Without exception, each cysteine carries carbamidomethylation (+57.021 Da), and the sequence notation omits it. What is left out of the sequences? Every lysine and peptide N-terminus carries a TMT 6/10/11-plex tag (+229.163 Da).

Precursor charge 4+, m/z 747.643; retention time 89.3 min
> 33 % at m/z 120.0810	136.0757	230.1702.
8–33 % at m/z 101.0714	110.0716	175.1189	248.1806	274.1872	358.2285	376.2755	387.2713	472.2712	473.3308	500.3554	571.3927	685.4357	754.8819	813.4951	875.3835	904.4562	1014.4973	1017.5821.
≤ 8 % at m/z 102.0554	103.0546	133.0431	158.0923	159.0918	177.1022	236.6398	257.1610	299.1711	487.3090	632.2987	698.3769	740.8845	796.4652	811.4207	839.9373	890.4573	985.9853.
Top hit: QNCDQFEKLGEYGFQNALIVR
Assignment confidence: 0.99
Alternatives: nothing close
Modifications: only the fixed ones
Chemical formula: C127[13C]8H209N33[15N]2O39S
Share of listed intensity explained: 79%
Protein: Albumin (ALB, P02769)
Protein positions: 413-433
Precursor neutral mass: 2986.543 Da
Stretches of unproven order: D4-Q5, F6-K8
What each peak is:
mz,ion
101.0714,imm(Q)
102.0554,imm(E)
120.0810,imm(F)
133.0431,imm(C(cam))
136.0757,imm(Y)
158.0923,y1-NH3+
175.1189,y1+
230.1702,intact tag
257.1610,y2-NH3+
274.1872,y2+
299.1711,NAL internal
358.2285,b1+
387.2713,y3+
472.2712,b2+
487.3090,EK internal
500.3554,y4+
571.3927,y5+
632.2987,b3+
685.4357,y6+
754.8819,b8++
796.4652,y7-NH3+
811.4207,b9++
813.4951,y7+
839.9373,b10++
875.3835,b5+
904.4562,b11++
985.9853,b12++
1014.4973,b13++
1017.5821,y9+

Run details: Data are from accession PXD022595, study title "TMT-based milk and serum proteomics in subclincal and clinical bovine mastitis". The sample is from Bos taurus. Sample conditions: material: serum. Proteolytic enzyme: trypsin. MS/MS acquired on Q Exactive.